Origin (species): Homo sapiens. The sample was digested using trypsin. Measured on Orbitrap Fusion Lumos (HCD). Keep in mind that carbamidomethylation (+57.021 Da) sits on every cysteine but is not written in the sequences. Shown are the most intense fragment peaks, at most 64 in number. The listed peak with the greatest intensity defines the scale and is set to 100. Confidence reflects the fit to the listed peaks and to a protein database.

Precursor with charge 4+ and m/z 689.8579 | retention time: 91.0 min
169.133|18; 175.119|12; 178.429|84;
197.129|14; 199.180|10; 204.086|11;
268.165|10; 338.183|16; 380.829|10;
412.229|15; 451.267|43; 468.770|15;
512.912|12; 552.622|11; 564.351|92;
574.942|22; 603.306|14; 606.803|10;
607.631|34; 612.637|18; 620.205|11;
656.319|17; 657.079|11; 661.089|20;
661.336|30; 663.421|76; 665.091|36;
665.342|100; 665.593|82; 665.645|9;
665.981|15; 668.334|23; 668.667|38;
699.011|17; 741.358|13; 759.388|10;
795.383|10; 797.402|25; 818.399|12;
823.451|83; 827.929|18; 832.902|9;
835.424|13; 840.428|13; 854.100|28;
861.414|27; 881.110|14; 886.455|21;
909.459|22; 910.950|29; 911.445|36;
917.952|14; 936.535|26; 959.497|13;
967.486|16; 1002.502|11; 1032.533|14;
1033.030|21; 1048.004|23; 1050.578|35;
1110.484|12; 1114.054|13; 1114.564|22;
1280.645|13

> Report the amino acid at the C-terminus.
Arginine [R].

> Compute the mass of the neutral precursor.
A neutral mass of 2755.402 Da follows from (m/z − 1.00728) × 4.

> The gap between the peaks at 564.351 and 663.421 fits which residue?
They sit 99.070 apart, and that matches valine (V) (residue mass 99.068).

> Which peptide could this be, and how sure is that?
{"VPGLYYFVYHASHTANLCVLLYR": "99%"}

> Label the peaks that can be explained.
175.119 is y1 +R, 338.183 is y2 +Y, 451.267 is y3 +L, 564.351 is y4 +L, 663.421 is y5 +V, 823.451 is y6 +C, 412.229 is y6(2+), 936.535 is y7 +L, 468.770 is y7(2+), 1050.578 is y8 +N, 827.929 is y14(2+), 909.459 is y15(2+) +Y, 1032.533 is y17(2+) +FV, 1114.054 is y18(2+) +Y, 797.402 is y19(3+) +Y, 1280.645 is y21(2+) +GL, 854.100 is y21(3+), 886.455 is y22(3+) +P, 665.091 is y22(4+), 197.129 is b2 +VP, 840.428 is b7, 818.399 is b14(2+), 910.950 is b16(2+) +AN, 607.631 is b16(3+), 967.486 is b17(2+) +L, 169.133 is a2, 268.165 is int PGL, 741.358 is int PGLYYF, 665.342 is y22(4+) iso1, 665.593 is y22(4+) iso2, 911.445 is b16(2+) iso1, 1033.030 is y17(2+) iso1, 1114.564 is y18(2+) iso1